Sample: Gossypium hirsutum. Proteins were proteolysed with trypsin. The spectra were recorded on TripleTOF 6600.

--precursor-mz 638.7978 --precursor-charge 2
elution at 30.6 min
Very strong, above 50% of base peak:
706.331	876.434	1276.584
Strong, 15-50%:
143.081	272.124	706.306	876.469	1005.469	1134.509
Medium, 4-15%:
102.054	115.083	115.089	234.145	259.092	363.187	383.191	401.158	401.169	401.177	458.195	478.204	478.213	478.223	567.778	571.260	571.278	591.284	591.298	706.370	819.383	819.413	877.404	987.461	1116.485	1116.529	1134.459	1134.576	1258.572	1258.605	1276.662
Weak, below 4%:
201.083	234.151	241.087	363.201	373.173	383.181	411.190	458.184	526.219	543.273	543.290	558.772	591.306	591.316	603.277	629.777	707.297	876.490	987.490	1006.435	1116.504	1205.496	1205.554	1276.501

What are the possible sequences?
  AAEEGIDIDESK (0.99)

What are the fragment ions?
y2 = 234.145, y3 = 363.187, y4 = 478.213, y5 = 591.298, y6 = 706.331, y7 = 819.413, y8 = 876.434, y9 = 1005.469, y10 = 1134.509, y11 = 1205.554, y11++ = 603.277, b2 = 143.081, b3 = 272.124, b4 = 401.169, b5 = 458.184, b6 = 571.278, y9-H2O = 987.461, y10-H2O = 1116.504, a4 = 373.173, a6 = 543.273, precursor = 1276.584, int. EE = 259.092, Imm-E = 102.054

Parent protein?
Embryogensis abundant protein (Lea2A-A, Q03791), residues 96 to 107; number of other genes with the same peptide: 1.

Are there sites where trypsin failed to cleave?
It has none.

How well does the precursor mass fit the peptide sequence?
The computed m/z is 638.7988; the error is therefore -1.6 ppm.

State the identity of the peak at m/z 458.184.
m/z 458.184 = b5; the first 5 residues (AAEEG), charge 1+.